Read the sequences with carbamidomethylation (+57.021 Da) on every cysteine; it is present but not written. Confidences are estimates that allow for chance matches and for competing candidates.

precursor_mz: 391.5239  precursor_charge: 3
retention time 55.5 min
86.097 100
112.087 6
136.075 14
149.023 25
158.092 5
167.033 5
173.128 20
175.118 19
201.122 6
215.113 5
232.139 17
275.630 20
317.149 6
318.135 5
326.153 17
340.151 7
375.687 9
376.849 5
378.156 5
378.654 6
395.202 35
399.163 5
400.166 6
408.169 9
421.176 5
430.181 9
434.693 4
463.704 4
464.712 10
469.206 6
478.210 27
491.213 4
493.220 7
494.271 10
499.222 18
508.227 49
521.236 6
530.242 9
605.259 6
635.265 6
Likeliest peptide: LSLPETVYGR, carrying a calcium ion in place of two protons (+37.947 Da) at an undetermined site
Assignment confidence: high
Species: Nitrospira moscoviensis
Precursor neutral mass: 1171.550 Da
Fragment assignments:
  86.097 imm(L/I)
  112.087 imm(R-NH3)
  136.075 imm(Y)
  158.092 y(1)-NH3+
  173.128 a(2)+
  175.118 y(1)+
  201.122 b(2)+
  215.113 y(2)-NH3+
  232.139 y(2)+
  395.202 y(3)+
  421.176 y(7)-H2O++
  430.181 y(7)++
  478.210 y(8)-NH3++
  494.271 y(4)+
  521.236 y(9)-H2O++
  530.242 y(9)++

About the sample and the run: Sample: Nitrospira moscoviensis. The sample: run type: fraction series; strain: M-1; genome: NZ_CP011801.1; material: cells; medium: NOB mineral salts medium with nitrite; setting: membrane bioreactor, steady state; extract: soluble protein fraction, high pH reversed-phase fractionated; fraction: high pH fraction 4. Peptides were generated by digestion with trypsin. The measurements were made on Q Exactive.